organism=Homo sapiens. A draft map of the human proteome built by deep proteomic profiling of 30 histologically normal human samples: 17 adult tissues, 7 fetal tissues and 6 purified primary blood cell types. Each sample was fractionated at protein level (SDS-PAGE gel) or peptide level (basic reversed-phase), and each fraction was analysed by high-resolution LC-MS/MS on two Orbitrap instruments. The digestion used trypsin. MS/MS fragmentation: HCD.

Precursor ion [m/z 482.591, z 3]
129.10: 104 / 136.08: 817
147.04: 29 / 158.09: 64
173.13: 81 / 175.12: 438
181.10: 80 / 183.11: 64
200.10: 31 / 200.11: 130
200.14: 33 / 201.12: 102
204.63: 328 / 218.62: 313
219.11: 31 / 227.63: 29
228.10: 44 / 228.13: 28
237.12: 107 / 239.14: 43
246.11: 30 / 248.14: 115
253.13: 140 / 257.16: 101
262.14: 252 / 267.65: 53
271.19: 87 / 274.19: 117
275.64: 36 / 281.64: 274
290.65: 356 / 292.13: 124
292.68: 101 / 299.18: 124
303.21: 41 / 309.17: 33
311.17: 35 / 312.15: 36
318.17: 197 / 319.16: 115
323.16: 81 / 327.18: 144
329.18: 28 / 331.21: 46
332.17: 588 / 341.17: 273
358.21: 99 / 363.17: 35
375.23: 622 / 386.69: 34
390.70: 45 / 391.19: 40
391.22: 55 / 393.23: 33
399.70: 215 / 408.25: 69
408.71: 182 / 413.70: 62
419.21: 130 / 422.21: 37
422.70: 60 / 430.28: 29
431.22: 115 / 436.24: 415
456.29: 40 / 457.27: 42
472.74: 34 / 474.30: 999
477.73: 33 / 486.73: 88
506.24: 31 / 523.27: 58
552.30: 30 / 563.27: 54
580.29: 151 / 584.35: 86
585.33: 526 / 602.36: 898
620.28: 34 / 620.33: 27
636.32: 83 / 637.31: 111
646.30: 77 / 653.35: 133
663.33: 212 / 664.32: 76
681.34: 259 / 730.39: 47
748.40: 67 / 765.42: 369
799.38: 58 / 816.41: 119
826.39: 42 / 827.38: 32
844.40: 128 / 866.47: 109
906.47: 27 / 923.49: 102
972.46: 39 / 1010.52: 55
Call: [+43.0058]-RVHSGTYQVTVR
Match confidence: 99%
Modifications: carbamylation on the N-terminus | Elemental formula: C61H100N22O19 | Monoisotopic mass: 1444.7535 Da | Bonds covered: 11 of 11 | Protein match: Myosin-binding protein C, cardiac-type (MYBPC3, Q14896) | Species: Homo sapiens | Observed mass: 1444.751 Da | Residues whose order the peaks leave open: none
Assignments: 136.08 (Y immonium) | 158.09 (y1-NH3) | 173.13 (internal VT-CO) | 175.12 (y1) | 183.11 (internal VT-H2O) | 200.11 (b1) | 200.14 (internal QV-CO) | 201.12 (internal VT) | 218.62 (b3²⁺) | 228.10 (internal SGT-H2O) | 228.13 (internal QV) | 246.11 (internal SGT) | 253.13 (b4-H2O²⁺) | 257.16 (y2-NH3) | 262.14 (b4²⁺) | 271.19 (a2) | 274.19 (y2) | 281.64 (b5-H2O²⁺) | 290.65 (b5²⁺) | 292.13 (internal YQ) | 292.68 (y5-H2O²⁺) | 299.18 (b2) | 311.17 (internal QVT-H2O) | 329.18 (internal QVT) | 332.17 (b6-H2O²⁺) | 341.17 (b6²⁺) | 358.21 (y3-NH3) | 375.23 (y3) | 391.19 (internal YQV) | 408.25 (a3) | 413.70 (b7-H2O²⁺) | 419.21 (b3-NH3) | 422.70 (b7²⁺) | 436.24 (b3) | 456.29 (y4-H2O) | 457.27 (y4-NH3) | 474.30 (y4) | 477.73 (b8-H2O²⁺) | 486.73 (b8²⁺) | 506.24 (b4-NH3) | 523.27 (b4) | 552.30 (a5) | 563.27 (b5-NH3) | 580.29 (b5) | 584.35 (y5-H2O) | 585.33 (y5-NH3) | 602.36 (y5) | 653.35 (a6) | 663.33 (b6-H2O) | 681.34 (b6) | 748.40 (y6-NH3) | 765.42 (y6) | 816.41 (a7) | 826.39 (b7-H2O) | 827.38 (b7-NH3) | 844.40 (b7) | 866.47 (y7) | 906.47 (y8-NH3) | 923.49 (y8) | 972.46 (b8) | 1010.52 (y9)